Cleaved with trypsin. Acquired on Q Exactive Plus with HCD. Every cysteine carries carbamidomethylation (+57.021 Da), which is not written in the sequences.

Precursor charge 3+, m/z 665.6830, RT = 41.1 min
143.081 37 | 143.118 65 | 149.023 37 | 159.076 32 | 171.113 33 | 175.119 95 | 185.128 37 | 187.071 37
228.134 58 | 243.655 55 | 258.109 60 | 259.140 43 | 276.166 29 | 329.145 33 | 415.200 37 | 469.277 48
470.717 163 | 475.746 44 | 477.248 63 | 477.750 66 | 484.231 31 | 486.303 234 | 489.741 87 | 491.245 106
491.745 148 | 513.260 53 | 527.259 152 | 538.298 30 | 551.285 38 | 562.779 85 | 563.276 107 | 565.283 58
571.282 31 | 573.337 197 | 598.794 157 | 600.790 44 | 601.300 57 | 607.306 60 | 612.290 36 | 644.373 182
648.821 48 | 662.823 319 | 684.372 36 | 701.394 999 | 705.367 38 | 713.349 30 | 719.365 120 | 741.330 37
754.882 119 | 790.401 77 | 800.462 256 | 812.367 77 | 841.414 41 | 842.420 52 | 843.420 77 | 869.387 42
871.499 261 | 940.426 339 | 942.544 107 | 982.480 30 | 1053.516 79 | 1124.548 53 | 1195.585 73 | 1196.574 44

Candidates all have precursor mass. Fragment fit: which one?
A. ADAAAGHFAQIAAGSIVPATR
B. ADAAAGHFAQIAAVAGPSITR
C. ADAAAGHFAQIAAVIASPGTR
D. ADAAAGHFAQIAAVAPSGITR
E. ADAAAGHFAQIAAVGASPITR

Option E.

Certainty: 99%
Peak assignments:
m/z 175.119: y1 +R
m/z 276.166: y2 +T
m/z 486.303: y4 +PI
m/z 243.655: y4++
m/z 573.337: y5 +S
m/z 644.373: y6 +A
m/z 701.394: y7 +G
m/z 800.462: y8 +V
m/z 871.499: y9 +A
m/z 942.544: y10 +A
m/z 187.071: b2 +AD
m/z 258.109: b3 +A
m/z 329.145: b4 +A
m/z 741.330: b8
m/z 812.367: b9 +A
m/z 940.426: b10 +Q
m/z 470.717: b10++
m/z 1053.516: b11 +I
m/z 527.259: b11++
m/z 1124.548: b12 +A
m/z 562.779: b12++
m/z 1195.585: b13 +A
m/z 259.140: y2-NH3
m/z 469.277: y4-NH3
m/z 684.372: y7-NH3
m/z 159.076: a2
m/z 143.081: internal-AA
m/z 143.118: internal-AV-CO
m/z 171.113: internal-AV
m/z 185.128: internal-IA
m/z 228.134: internal-AVG
m/z 484.231: internal-HFAQ
m/z 563.276: b12++ iso1